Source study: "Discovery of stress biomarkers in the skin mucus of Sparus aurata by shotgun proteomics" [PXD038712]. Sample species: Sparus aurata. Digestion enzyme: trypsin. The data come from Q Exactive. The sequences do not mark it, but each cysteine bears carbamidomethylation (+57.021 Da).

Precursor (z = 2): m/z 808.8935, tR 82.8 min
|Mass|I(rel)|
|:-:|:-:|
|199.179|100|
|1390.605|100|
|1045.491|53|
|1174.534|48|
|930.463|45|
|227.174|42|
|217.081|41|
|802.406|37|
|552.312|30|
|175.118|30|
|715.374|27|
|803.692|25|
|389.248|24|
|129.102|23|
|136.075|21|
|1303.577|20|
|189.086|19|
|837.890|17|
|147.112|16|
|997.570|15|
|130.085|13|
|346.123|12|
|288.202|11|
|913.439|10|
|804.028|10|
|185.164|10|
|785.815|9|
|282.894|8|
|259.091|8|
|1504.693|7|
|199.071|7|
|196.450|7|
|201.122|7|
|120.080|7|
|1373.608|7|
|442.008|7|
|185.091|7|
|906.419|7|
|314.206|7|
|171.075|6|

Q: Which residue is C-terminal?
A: Arginine, written R.

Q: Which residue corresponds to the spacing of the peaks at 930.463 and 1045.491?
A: Observed difference: 115.028. Matching residue: aspartate (D). Residue mass: 115.027.

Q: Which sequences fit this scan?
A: LLSEEDQSYYTIR
Match probability: 0.99
Next best: none found

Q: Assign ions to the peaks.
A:
| m/z | ion |
|---|---|
| 175.118 | y1+ |
| 288.202 | y2+ |
| 389.248 | y3+ |
| 552.312 | y4+ |
| 715.374 | y5+ |
| 802.406 | y6+ |
| 930.463 | y7+ |
| 1045.491 | y8+ |
| 1174.534 | y9+ |
| 1303.577 | y10+ |
| 1390.605 | y11+ |
| 227.174 | b2+ |
| 314.206 | b3+ |
| 913.439 | y7-NH3+ |
| 199.179 | a2+ |
| 189.086 | SE-CO internal |
| 199.071 | SE-H2O internal |
| 201.122 | LS internal |
| 217.081 | SE internal |
| 259.091 | EE internal |
| 346.123 | SEE internal |
| 136.075 | imm Y |